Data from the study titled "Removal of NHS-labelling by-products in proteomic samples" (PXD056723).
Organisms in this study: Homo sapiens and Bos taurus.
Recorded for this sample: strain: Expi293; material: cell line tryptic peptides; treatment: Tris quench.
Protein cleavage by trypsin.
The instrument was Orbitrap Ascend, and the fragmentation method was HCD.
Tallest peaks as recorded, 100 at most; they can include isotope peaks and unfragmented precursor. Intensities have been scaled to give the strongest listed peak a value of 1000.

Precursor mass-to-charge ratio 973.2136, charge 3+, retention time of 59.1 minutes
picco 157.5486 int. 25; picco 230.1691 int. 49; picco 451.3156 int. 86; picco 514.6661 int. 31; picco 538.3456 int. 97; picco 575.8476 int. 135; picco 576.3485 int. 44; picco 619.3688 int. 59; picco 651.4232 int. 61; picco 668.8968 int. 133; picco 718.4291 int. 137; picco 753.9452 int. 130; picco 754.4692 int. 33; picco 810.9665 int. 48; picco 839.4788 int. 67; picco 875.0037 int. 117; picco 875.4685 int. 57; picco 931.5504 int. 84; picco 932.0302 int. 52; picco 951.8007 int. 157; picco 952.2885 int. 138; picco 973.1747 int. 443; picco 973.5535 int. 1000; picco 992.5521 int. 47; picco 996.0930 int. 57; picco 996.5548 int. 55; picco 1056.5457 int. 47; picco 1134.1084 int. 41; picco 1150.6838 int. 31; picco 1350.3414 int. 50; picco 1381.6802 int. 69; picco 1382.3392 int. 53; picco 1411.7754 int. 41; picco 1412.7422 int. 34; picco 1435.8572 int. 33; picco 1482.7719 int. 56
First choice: [TMTpro]-AIK[TMTpro]NDSVVAGGGAIEM[Oxidation]ELSK[TMTpro] (high, 99%)
Error: -7.6 ppm
Matched intensity: 41%
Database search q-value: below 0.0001
Precursor neutral mass: 2916.619 Da
What each peak is:
y_1: 451.3156
y_2: 538.3456
b_5++: 575.8476
b_5++ isotope: 576.3485
b_6++: 619.3688
y_3: 651.4232
b_7++: 668.8968
b_8++: 718.4291
b_9++: 753.9452
b_11++: 810.9665
b_12++: 839.4788
b_13++: 875.0037
y_15-H2O++: 875.4685
b_14++: 931.5504
y_6-CH4SO: 992.5521
b_15++: 996.0930
y_6: 1056.5457
b_17++: 1134.1084
b_5: 1150.6838
b_8: 1435.8572
y_12: 1482.7719